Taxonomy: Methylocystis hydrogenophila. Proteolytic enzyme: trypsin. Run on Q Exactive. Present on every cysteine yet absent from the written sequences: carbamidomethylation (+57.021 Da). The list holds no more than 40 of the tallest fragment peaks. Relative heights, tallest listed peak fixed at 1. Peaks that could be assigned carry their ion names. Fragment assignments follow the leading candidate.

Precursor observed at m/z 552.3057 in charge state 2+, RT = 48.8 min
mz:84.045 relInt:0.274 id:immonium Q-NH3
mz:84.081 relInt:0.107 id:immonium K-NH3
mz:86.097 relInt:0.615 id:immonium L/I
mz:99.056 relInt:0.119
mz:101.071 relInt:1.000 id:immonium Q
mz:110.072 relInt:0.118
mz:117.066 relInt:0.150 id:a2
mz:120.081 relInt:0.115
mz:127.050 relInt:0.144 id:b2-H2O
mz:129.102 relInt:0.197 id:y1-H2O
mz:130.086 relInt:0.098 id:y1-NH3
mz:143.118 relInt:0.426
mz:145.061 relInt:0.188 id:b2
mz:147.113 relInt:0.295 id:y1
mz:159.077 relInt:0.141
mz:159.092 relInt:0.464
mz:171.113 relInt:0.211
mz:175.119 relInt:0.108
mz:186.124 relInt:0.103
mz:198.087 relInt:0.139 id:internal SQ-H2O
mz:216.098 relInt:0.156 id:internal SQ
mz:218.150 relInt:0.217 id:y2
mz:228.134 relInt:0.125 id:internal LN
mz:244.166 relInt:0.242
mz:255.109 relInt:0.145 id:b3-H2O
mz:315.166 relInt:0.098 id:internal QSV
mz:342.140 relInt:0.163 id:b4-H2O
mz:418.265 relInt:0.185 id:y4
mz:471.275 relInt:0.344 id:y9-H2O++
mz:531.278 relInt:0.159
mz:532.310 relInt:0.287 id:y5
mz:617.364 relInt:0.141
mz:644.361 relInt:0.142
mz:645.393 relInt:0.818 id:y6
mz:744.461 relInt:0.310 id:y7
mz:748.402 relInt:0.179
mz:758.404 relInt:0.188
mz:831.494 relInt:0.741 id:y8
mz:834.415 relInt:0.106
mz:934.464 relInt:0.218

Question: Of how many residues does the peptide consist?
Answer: Number of residues: 11.

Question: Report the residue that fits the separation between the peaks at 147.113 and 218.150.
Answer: Gap of 71.037 observed, consistent with residue mass 71.037 for alanine (A).

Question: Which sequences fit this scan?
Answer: GSQSVLNSLAK - 0.99